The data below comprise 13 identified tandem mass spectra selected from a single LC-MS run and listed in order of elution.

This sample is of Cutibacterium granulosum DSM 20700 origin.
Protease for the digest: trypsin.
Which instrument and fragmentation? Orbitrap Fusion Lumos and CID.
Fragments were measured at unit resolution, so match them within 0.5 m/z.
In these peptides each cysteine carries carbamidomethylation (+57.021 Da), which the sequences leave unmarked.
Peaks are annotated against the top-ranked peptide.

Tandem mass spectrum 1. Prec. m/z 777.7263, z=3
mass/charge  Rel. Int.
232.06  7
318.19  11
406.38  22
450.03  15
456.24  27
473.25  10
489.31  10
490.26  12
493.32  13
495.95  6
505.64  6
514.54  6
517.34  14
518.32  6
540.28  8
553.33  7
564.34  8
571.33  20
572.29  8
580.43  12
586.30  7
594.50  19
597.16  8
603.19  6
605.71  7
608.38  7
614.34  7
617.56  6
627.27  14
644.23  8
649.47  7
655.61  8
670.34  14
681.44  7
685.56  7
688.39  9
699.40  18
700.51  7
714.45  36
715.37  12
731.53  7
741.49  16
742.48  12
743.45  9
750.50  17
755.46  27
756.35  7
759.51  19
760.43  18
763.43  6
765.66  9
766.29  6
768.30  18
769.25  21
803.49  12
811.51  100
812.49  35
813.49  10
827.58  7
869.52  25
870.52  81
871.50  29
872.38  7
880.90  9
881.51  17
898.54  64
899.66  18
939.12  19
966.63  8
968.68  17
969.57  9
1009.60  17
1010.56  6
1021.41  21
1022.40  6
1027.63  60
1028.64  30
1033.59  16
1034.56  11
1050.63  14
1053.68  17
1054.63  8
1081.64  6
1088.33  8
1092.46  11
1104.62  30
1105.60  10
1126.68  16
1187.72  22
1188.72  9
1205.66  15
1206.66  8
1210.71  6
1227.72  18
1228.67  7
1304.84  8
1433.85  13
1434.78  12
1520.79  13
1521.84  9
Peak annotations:
  232.06 y2 +GR
  489.31 y4 +QE
  714.45 y6 +PK
  811.51 y7 +P
  406.38 y7++
  898.54 y8 +S
  450.03 y8++
  1027.63 y9 +E
  514.54 y9++
  1126.68 y10 +V
  1227.72 y11 +T
  614.34 y11++
  731.53 y13++ +YA
  880.90 y16++ +VAE
  688.39 y19+++ +ADD
  1088.33 y20++ +L
  456.24 b4
  571.33 b5 +D
  670.34 b6 +V
  741.49 b7 +A
  870.52 b8 +E
  1033.59 b9 +Y
  517.34 b9++
  1104.62 b10 +A
  1205.66 b11 +T
  1304.84 b12 +V
  1433.85 b13 +E
  1520.79 b14 +S
  1050.63 b19++
  1009.60 y9-H2O
  1210.71 y11-NH3
  594.50 b11-H2O++
  572.29 b5 isotope
  715.37 y6 isotope
  812.49 y7 isotope
  871.50 b8 isotope
  899.66 y8 isotope
  1028.64 y9 isotope
  1034.56 b9 isotope
  1105.60 b10 isotope
  1206.66 b11 isotope
  1228.67 y11 isotope
  1434.78 b13 isotope
  1521.84 b14 isotope
Peptide call: RLADDVAEYATVESPPKQEGR - 99%
PTMs: none; Explained intensity: 59%; Backbone bonds with an ion: 16 of 20; Taxon: Cutibacterium granulosum

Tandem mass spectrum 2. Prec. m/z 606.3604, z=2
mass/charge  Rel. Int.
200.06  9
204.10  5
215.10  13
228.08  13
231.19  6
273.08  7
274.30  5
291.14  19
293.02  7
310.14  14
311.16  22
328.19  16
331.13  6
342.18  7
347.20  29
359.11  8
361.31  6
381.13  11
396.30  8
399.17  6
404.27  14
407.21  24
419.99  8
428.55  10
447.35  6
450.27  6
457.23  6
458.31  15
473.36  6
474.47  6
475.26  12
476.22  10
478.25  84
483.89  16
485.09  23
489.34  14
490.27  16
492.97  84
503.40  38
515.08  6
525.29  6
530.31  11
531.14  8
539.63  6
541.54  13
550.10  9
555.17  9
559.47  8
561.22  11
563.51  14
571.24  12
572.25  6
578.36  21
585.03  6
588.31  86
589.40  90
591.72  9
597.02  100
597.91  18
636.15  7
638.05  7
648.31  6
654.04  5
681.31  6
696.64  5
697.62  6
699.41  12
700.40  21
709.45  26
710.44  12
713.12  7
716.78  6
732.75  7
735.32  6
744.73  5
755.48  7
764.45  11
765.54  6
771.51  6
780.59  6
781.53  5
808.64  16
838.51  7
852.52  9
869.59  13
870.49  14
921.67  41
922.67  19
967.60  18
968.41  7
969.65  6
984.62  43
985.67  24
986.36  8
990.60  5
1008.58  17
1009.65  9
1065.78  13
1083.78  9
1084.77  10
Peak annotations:
  204.10 y2 +GK
  291.14 y3 +S
  404.27 y4 +I
  503.40 y5 +V
  984.62 y9
  492.97 y9++
  550.10 y10++ +N
  228.08 b2 +LN
  709.45 b6
  808.64 b7 +V
  921.67 b8 +I
  1008.58 b9 +S
  1065.78 b10 +G
  869.59 y8-H2O
  967.60 y9-NH3
  990.60 b9-H2O
  200.06 a2
  597.02 precursor-H2O++
  710.44 b6 isotope
  922.67 b8 isotope
  968.41 y9-NH3 isotope
  985.67 y9 isotope
  1009.65 b9 isotope
Peptide call: LNPLRDVISGK - 99%
PTMs: none; Explained intensity: 36%; Backbone bonds with an ion: 7 of 10; Taxon: Cutibacterium granulosum

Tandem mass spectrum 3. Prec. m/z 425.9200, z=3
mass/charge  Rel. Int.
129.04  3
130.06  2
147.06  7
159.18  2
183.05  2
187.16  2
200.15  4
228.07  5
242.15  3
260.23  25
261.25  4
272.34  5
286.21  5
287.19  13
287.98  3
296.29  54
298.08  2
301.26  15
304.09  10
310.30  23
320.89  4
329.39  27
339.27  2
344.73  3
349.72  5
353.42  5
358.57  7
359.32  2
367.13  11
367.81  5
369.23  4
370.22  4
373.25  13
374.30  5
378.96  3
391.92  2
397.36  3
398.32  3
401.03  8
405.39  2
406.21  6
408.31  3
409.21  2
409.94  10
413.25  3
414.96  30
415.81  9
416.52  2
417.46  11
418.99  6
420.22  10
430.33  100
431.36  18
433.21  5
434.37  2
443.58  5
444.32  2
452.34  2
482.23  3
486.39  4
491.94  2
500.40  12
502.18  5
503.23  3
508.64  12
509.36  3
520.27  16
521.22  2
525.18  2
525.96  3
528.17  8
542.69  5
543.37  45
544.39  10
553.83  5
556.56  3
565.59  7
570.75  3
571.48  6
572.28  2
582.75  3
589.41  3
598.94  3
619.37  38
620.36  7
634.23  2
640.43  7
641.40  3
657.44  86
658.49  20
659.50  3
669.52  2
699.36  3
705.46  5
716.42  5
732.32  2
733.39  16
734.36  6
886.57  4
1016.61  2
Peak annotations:
  147.06 y1 +K
  260.23 y2 +I
  373.25 y3 +I
  430.33 y4 +G
  543.37 y5 +L
  272.34 y5++
  657.44 y6 +N
  329.39 y6++
  304.09 b2 +FR
  433.21 b3 +E
  520.27 b4 +S
  619.37 b5 +V
  310.30 b5++
  733.39 b6 +N
  367.13 b6++
  1016.61 b9 +LGI
  508.64 b9++
  242.15 y2-H2O
  286.21 b2-H2O
  287.19 b2-NH3
  301.26 b5-H2O++
  414.96 b7-H2O++
  420.22 precursor-H2O+++
  374.30 y3 isotope
  431.36 y4 isotope
  521.22 b4 isotope
  544.39 y5 isotope
  620.36 b5 isotope
  658.49 y6 isotope
  734.36 b6 isotope
Peptide call: FRESVNLGIIK - 99%
PTMs: none; Explained intensity: 64%; Backbone bonds with an ion: 9 of 10

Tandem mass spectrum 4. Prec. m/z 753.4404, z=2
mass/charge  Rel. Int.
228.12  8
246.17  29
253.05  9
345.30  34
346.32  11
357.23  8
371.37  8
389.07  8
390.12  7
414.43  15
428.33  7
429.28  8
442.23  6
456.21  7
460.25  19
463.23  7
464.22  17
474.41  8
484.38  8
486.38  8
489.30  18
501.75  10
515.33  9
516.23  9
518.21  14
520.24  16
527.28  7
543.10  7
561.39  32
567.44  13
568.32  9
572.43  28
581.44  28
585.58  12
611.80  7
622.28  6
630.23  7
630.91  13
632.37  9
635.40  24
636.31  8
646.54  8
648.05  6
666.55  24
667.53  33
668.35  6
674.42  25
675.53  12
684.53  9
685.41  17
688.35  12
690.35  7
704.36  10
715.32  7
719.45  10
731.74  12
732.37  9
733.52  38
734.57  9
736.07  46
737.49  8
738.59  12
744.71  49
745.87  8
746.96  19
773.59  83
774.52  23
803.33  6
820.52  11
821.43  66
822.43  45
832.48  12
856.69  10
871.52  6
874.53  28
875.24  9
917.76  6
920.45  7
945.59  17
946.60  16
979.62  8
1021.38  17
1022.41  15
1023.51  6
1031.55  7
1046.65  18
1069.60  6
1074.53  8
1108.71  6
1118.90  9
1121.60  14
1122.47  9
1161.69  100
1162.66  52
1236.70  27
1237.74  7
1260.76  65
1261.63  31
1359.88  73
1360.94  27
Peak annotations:
  246.17 y2 +VK
  345.30 y3 +V
  460.25 y4 +D
  632.37 y6 +AT
  733.52 y7 +T
  832.48 y8 +V
  1108.71 y10 +YL
  1236.70 y12 +GA
  674.42 b6
  773.59 b7 +V
  874.53 b8 +T
  1046.65 b10 +AT
  1161.69 b11 +D
  1260.76 b12 +V
  1359.88 b13 +V
  442.23 y4-H2O
  646.54 a6
  561.39 y5 or b5
  581.44 b11++ or y11-H2O++
  945.59 y9 or b9
  744.71 precursor-H2O++
  675.53 b6 isotope
  734.57 y7 isotope
  774.52 b7 isotope
  1162.66 b11 isotope
  1237.74 y12 isotope
  1261.63 b12 isotope
  1360.94 b13 isotope
Peptide call: LRGAYLVTATDVVK - 99%
PTMs: none; Explained intensity: 49%; Backbone bonds with an ion: 9 of 13

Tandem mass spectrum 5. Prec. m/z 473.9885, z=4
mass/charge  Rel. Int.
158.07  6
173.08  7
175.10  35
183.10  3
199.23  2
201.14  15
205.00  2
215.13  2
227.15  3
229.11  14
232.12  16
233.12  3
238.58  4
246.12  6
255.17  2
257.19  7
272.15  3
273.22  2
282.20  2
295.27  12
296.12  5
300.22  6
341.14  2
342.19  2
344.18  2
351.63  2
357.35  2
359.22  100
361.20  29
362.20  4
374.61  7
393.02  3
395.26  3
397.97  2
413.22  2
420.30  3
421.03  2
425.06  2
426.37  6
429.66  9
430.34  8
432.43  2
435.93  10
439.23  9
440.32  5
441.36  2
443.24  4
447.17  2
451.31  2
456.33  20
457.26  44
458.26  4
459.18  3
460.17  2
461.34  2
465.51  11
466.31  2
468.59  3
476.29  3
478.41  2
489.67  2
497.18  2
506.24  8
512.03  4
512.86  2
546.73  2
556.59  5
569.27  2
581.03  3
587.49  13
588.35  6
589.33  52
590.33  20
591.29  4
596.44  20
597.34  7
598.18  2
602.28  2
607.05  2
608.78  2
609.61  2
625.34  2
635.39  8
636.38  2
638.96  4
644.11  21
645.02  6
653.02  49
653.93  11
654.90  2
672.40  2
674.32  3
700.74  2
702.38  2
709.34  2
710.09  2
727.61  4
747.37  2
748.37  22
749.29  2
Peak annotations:
  175.10 y1 +R
  232.12 y2 +G
  361.20 y3 +E
  589.33 y5 +ID
  295.27 y5++
  702.38 y6 +L
  596.44 b10++
  653.02 b11++ +L
  435.93 b11+++
  587.49 b10-H2O++
  439.23 b7++ or a4
  362.20 y3 isotope
  590.33 y5 isotope
Peptide call: LTHDHSWVQSLIDEGR - 99%
PTMs: none; Explained intensity: 35%; Backbone bonds with an ion: 5 of 15

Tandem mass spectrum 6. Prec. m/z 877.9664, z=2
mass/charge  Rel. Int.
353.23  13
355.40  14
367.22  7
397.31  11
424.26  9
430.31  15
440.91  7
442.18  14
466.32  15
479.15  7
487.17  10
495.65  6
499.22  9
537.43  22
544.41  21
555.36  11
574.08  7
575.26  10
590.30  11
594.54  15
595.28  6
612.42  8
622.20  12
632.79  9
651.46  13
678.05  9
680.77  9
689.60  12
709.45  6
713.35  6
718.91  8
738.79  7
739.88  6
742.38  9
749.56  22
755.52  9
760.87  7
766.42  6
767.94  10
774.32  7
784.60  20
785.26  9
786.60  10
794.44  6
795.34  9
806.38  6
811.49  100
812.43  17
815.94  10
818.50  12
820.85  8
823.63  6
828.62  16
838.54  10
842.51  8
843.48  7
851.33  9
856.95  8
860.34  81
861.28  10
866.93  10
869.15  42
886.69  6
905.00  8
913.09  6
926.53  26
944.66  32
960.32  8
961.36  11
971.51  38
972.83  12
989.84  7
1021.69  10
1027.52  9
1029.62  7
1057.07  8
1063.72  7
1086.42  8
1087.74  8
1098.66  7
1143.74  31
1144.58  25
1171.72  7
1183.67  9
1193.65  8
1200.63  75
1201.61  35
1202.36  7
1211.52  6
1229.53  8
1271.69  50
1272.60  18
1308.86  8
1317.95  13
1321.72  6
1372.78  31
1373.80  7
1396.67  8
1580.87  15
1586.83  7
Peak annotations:
  430.31 y4
  544.41 y5 +N
  811.49 y8 +PGL
  971.51 y9 +C
  1143.74 y11 +GD
  1200.63 y12 +G
  1271.69 y13 +A
  1372.78 y14 +T
  828.62 y17++ +GIL
  555.36 b6
  612.42 b7 +G
  784.60 b9 +GD
  944.66 b10 +C
  1098.66 b12 +PG
  1396.67 b15 +LNA
  1580.87 b17 +AI
  794.44 y8-NH3
  466.32 b5-H2O
  537.43 b6-H2O
  651.46 b8-H2O
  766.42 b9-H2O
  926.53 b10-H2O
  1193.65 b13-H2O
  355.40 a4
  1183.67 a13 or y12-NH3
  869.15 precursor-H2O++
  812.43 y8 isotope
  1144.58 y11 isotope
  1201.61 y12 isotope
  1272.60 y13 isotope
  1373.80 y14 isotope
Peptide call: VGILTAGGDCPGLNAAIR - 99%
PTMs: only the fixed ones; Explained intensity: 52%; Backbone bonds with an ion: 12 of 17; Taxon: Cutibacterium granulosum

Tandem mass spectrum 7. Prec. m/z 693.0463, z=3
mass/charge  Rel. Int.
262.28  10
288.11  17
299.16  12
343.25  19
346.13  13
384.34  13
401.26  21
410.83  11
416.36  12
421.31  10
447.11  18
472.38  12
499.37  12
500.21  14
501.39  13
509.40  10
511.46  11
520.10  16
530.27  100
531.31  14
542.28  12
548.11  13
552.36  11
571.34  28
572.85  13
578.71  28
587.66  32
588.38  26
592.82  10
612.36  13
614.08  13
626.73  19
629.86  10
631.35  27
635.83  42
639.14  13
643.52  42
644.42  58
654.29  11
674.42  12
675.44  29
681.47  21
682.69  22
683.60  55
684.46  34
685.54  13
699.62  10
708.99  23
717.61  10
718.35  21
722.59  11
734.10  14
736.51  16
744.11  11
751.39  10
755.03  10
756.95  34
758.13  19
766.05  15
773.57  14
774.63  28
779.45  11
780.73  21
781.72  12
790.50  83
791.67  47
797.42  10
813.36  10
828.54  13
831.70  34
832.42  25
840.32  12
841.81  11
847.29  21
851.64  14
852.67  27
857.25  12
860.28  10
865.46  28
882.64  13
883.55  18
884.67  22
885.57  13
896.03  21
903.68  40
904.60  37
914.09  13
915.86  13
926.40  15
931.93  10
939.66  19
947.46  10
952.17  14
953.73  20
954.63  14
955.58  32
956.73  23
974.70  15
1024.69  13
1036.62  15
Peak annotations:
  288.11 y2 +LR
  416.36 y3 +Q
  530.27 y4 +N
  643.52 y5 +I
  790.50 y6 +F
  903.68 y7 +I
  974.70 y8 +A
  588.38 b6
  552.36 b12++
  587.66 b13++ +A
  644.42 b14++ +I
  774.63 b16++ +FI
  831.70 b17++ +N
  952.17 b19++ +QL
  773.57 b8 or y6-NH3
  531.31 y4 isotope
  791.67 y6 isotope
Peptide call: KM[+15.9949]AGALNAAGTTAIFINQLR - 99%
PTMs: oxidation on M2; Explained intensity: 29%; Backbone bonds with an ion: 9 of 19; Taxon: Cutibacterium granulosum

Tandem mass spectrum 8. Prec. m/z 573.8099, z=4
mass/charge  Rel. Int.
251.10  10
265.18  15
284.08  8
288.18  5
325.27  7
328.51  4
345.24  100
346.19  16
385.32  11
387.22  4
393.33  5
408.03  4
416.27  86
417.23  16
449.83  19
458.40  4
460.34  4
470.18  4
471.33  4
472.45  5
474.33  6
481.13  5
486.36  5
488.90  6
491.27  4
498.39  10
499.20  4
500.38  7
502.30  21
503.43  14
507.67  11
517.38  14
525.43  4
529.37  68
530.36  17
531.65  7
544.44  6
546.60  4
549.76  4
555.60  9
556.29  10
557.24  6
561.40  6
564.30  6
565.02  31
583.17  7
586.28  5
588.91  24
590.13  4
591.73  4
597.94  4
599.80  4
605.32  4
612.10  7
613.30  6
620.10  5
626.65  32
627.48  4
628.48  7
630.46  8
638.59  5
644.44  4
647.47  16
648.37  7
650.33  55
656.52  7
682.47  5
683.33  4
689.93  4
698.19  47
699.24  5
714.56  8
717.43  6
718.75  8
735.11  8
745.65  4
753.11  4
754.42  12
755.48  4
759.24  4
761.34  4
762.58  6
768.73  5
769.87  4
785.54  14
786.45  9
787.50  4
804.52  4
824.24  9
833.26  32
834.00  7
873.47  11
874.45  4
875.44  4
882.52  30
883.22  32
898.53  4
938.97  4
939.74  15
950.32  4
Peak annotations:
  288.18 y2 +LR
  345.24 y3 +G
  416.27 y4 +A
  529.37 y5 +I
  265.18 y5++
  628.48 y6 +V
  647.47 y12++
  698.19 y13++ +T
  754.42 y14++ +L
  502.30 b4
  785.54 b7 +PGE
  898.53 b8 +L
  449.83 b8++
  833.26 b15++
  882.52 b16++ +V
  588.91 b16+++
  626.65 b17+++ +I
  650.33 b18+++ +A
  873.47 b16-H2O++
  417.23 y4 isotope
  530.36 y5 isotope
  786.45 b7 isotope
Peptide call: RLMTPGELTNEHVDAVIAGLR - 99%
PTMs: none; Explained intensity: 55%; Backbone bonds with an ion: 9 of 20

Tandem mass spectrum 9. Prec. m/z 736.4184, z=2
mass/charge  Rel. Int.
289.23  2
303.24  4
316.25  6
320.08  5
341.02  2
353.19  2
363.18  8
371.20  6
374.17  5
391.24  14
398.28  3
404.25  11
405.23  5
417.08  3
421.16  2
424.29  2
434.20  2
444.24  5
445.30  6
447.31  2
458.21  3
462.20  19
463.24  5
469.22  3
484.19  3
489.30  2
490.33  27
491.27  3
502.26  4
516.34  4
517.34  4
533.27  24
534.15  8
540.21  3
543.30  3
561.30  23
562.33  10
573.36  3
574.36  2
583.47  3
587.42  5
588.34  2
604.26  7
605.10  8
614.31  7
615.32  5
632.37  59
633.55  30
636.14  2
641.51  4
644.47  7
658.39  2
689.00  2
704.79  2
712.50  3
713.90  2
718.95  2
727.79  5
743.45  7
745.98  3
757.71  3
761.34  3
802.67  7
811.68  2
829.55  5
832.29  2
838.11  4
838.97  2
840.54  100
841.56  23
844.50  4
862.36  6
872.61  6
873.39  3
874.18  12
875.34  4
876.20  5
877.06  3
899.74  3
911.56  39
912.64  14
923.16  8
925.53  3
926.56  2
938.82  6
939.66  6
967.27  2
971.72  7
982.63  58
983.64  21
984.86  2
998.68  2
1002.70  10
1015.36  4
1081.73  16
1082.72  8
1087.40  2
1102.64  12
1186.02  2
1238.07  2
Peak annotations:
  573.36 y5
  743.45 y7 +AV
  840.54 y8 +P
  911.56 y9 +A
  982.63 y10 +A
  1081.73 y11 +V
  391.24 b4
  490.33 b5 +V
  561.30 b6 +A
  632.37 b7 +A
  998.68 b11
  543.30 b6-H2O
  614.31 b7-H2O
  462.20 a5
  533.27 a6
  491.27 b5 isotope
  562.33 b6 isotope
  633.55 b7 isotope
  841.56 y8 isotope
  912.64 y9 isotope
  983.64 y10 isotope
  1082.72 y11 isotope
Peptide call: VGYAVAAPAVVDALR - 98%
PTMs: none; Explained intensity: 61%; Backbone bonds with an ion: 7 of 14; Taxon: Cutibacterium granulosum

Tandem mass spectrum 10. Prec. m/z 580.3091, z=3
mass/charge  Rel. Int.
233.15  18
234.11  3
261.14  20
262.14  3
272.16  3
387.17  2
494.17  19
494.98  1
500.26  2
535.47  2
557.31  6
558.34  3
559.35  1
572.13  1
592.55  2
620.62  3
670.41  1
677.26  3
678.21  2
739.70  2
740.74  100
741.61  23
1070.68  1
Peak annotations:
  272.16 y2 +PR
  387.17 y3 +D
  557.31 y5 +GL
  670.41 y6 +I
  620.62 b12++
  677.26 b13++ +L
  233.15 b2-H2O
Peptide call: HLEVSGVFEAIGLDPR - 90%
PTMs: none; Explained intensity: 16%; Backbone bonds with an ion: 5 of 15; Taxon: Cutibacterium granulosum

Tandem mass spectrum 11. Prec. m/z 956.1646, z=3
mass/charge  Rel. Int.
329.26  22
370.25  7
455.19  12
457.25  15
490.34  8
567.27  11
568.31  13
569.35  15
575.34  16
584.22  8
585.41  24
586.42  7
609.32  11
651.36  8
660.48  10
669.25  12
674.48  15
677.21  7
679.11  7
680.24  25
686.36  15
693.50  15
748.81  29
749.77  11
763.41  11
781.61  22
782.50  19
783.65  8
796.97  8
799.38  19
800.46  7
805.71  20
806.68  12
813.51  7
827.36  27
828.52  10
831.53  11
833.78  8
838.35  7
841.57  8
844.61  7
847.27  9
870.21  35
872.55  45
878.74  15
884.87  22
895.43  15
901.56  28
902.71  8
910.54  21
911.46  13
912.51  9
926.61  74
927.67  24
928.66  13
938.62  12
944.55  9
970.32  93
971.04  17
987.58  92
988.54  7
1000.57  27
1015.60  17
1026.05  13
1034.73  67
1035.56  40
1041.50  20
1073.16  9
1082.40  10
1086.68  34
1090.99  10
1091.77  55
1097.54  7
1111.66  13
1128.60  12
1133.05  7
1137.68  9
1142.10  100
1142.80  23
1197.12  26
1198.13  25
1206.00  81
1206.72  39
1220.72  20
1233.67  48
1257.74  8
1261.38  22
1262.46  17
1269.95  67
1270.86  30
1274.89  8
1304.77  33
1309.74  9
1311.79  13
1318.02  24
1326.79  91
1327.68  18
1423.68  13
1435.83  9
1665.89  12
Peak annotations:
  575.34 y5
  674.48 y6 +V
  844.61 y8 +GL
  901.56 y9 +G
  1000.57 y10 +V
  1137.68 y11 +H
  569.35 y11++
  748.81 y14++ +CQA
  805.71 y15++ +L
  870.21 y16++ +E
  926.61 y17++ +L
  970.32 y18++ +S
  1034.73 y19++ +E
  1090.99 y20++ +L
  1206.00 y22++ +QT
  1269.95 y23++ +Q
  329.26 b3 +SQL
  457.25 b4 +Q
  585.41 b5 +Q
  686.36 b6 +T
  799.38 b7 +L
  1015.60 b9 +ES
  1128.60 b10 +L
  1257.74 b11 +E
  1097.54 b20++
  567.27 b5-H2O
  568.31 b5-NH3
  910.54 b8-H2O
  1111.66 b10-NH3
  669.25 y13++ or b6-NH3
  586.42 b5 isotope
  800.46 b7 isotope
  902.71 y9 isotope
Peptide call: SQLQQTLESLELCQAHVGGLVLTDAR - 99%
PTMs: only the fixed ones; Explained intensity: 38%; Backbone bonds with an ion: 16 of 25

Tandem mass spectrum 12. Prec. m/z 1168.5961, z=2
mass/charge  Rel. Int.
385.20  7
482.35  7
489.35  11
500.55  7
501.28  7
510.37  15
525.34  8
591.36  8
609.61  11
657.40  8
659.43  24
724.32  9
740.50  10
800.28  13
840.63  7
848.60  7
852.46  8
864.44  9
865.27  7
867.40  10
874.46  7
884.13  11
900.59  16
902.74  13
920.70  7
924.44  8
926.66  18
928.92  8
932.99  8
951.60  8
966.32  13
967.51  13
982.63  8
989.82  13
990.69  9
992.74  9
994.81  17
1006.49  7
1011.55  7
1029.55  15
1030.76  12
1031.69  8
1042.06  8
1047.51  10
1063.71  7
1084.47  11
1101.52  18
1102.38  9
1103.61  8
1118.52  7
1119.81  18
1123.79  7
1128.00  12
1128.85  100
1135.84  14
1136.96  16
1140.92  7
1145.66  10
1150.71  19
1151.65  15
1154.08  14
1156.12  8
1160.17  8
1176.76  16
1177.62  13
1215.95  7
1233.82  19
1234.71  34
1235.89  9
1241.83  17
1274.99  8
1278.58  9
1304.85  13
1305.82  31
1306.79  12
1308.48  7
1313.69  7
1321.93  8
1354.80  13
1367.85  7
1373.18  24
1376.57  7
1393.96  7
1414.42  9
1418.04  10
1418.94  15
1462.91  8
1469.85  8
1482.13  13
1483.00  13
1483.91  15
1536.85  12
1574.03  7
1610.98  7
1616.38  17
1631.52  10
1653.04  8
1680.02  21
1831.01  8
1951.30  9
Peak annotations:
  525.34 y5
  1029.55 y10
  1128.85 y11 +V
  1241.83 y12 +L
  1354.80 y13 +L
  1469.85 y14 +D
  1680.02 y16 +PI
  840.63 y16++
  884.13 y17++ +S
  657.40 b6
  867.40 b8 +PI
  982.63 b9 +D
  1536.85 b14
  1011.55 y10-H2O
  1393.96 a13
Peptide call: LEDPDSPIDLLVNDAGFAVHAK - 99%
PTMs: none; Explained intensity: 21%; Backbone bonds with an ion: 9 of 21; Taxon: Cutibacterium granulosum

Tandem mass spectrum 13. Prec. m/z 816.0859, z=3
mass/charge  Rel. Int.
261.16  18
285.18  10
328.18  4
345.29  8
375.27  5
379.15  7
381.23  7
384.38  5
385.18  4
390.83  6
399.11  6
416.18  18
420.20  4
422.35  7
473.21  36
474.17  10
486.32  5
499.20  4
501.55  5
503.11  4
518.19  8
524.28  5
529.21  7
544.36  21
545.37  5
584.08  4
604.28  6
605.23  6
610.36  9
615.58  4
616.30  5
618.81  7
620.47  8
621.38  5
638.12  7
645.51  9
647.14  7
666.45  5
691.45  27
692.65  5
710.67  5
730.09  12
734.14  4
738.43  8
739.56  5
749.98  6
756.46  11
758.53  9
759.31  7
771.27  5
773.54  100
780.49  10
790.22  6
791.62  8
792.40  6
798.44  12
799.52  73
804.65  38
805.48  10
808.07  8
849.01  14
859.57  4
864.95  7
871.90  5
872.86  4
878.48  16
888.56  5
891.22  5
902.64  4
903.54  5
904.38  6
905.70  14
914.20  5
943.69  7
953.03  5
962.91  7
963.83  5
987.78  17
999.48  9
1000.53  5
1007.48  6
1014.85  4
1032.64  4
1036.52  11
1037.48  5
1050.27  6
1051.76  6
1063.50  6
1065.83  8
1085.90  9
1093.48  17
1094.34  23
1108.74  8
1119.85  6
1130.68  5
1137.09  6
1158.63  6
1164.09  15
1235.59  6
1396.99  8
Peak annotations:
  345.29 y3 +IGR
  416.18 y4 +A
  473.21 y5 +G
  544.36 y6 +A
  691.45 y7 +F
  804.65 y8 +L
  903.54 y9 +V
  914.20 y18++
  878.48 b16++
  987.78 b18++ +FA
  808.07 y16-H2O++
  474.17 y5 isotope
  545.37 y6 isotope
  805.48 y8 isotope
Peptide call: FVDEEHGPIIFSGDVLFAGAIGR - 90%
PTMs: none; Explained intensity: 23%; Backbone bonds with an ion: 8 of 22; Taxon: Cutibacterium granulosum